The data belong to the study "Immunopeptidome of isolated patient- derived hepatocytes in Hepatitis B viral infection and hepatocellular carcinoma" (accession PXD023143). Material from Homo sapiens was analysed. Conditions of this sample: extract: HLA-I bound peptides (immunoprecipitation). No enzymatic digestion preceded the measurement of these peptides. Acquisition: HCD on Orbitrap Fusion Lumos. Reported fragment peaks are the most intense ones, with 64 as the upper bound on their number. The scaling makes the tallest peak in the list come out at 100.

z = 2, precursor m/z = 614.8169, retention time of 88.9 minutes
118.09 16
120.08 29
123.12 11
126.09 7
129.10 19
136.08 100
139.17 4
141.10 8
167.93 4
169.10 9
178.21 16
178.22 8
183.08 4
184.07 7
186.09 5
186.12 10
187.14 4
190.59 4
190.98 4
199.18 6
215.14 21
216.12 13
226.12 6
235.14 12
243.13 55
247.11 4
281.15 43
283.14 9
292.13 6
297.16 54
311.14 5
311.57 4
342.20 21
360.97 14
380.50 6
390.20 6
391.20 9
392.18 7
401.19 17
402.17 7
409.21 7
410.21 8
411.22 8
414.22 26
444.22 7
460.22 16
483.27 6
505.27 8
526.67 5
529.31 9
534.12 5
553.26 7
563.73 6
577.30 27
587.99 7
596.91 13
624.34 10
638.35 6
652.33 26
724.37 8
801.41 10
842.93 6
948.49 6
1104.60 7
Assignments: 118.09 y1+; 120.08 Imm-F; 136.08 Imm-Y; 141.10 internal-PA-CO; 169.10 internal-PA; 215.14 a2+; 243.13 b2+; 281.15 y2+; 283.14 internal-YF-CO; 292.13 internal-QY; 297.16 internal-PAQ; 311.14 internal-YF; 342.20 b3+; 391.20 y3-H2O+; 392.18 y3-NH3+; 409.21 y3+; 410.21 internal-VYF; 444.22 internal-FPAQ; 460.22 internal-PAQY; 505.27 b4+; 577.30 y5+; 624.34 a5+; 652.33 b5+; 724.37 y6+; 948.49 b8+
Candidate: LEVYFPAQYV
Confidence in the match: 99%
Modifications: none | Share of listed intensity explained: 61% | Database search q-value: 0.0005 | Observed mass: 1227.619 Da | Order not shown by the fragments: L1-E2, P6-A7